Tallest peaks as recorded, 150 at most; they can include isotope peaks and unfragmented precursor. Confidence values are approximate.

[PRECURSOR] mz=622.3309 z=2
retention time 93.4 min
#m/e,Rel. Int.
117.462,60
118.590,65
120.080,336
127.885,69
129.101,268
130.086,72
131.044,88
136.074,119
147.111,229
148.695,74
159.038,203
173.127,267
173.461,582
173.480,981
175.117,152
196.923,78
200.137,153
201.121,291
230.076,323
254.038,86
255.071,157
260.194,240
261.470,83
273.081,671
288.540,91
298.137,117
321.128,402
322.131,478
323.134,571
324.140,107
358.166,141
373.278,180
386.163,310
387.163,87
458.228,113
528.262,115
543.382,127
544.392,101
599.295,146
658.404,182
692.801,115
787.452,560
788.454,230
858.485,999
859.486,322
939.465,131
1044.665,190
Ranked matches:
1. [Carbamyl]-DNLAEDVALLK (prob. 85%)
Mods: carbamylation on the N-terminus
Chemical formula: C53H90N14O20
Theoretical neutral mass: 1242.6456 Da
Precursor error: +1.3 ppm
Share of listed intensity explained: 44%
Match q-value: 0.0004
Source protein: Peripherin (ROHU_029982, A0A498M1K6)
Taxon: Labeo rohita
Peaks accounted for:
y1-H2O: 129.10
y1-NH3: 130.09
a1: 131.04
y1: 147.11
b1: 159.04
b2-H2O: 255.07
y2: 260.19
b2: 273.08
a3: 358.17
y3: 373.28
b3: 386.16
b3 isotope: 387.16
y5: 543.38
y6: 658.40
y7: 787.45
y7 isotope: 788.45
y8: 858.49
y8 isotope: 859.49

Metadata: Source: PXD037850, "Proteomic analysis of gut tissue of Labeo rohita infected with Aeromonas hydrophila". Sample organism: Labeo rohita. The sample: material: intestine tissue; treatment: vehicle (PBS injection); time: 48 hours post infection. Peptides were produced with trypsin as the protease. For these measurements the instrument was Orbitrap Fusion and fragmentation was done by HCD.